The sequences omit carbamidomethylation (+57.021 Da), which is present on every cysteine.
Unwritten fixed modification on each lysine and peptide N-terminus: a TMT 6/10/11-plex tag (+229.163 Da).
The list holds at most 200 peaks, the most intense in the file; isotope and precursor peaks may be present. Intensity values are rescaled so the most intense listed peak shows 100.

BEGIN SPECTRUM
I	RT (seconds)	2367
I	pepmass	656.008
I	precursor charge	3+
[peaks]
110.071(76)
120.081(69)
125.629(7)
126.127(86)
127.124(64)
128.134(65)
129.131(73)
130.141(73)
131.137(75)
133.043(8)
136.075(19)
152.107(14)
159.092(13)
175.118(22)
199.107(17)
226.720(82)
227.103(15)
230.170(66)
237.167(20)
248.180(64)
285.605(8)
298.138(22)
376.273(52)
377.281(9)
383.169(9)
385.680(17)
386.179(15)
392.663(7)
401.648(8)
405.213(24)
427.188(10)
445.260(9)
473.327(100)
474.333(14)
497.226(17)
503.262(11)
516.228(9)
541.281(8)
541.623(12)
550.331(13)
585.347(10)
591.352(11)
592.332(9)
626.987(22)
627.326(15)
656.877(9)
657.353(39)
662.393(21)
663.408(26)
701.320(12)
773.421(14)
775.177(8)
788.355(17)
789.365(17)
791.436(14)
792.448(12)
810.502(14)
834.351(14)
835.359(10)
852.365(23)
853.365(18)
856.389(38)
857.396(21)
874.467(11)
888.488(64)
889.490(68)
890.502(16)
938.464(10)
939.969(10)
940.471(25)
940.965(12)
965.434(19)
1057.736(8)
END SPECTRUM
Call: GESM[Oxidation]DSLLPEAFAVVR 99%
Modified residues: oxidation on M4
Chemical formula: C83[13C]4H141N20[15N]O28S
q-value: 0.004
Fragment annotation: 120.081 imm(F); 126.127 reporter; 127.124 reporter; 128.134 reporter; 129.131 reporter; 130.141 reporter; 131.137 reporter; 175.118 y1; 230.170 cleaved tag; 298.138 int. PEA; 503.262 b3; 591.352 y5; 592.332 y11-H2O++; 662.393 y6; 701.320 b5-CH4SO; 773.421 y7-H2O; 788.355 b6-CH4SO; 791.436 y7; 792.448 y7 isotope; 834.351 b6-H2O; 835.359 b6-H2O isotope; 852.365 b6; 853.365 b6 isotope; 888.488 y8; 889.490 y8 isotope; 890.502 y8 2nd isotope; 965.434 b7

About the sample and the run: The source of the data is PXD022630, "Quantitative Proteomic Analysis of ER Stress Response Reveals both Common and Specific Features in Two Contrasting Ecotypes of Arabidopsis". Sample from Arabidopsis thaliana. Recorded for this sample: material: whole seedlings. Enzyme: trypsin. Measured on Q Exactive (HCD).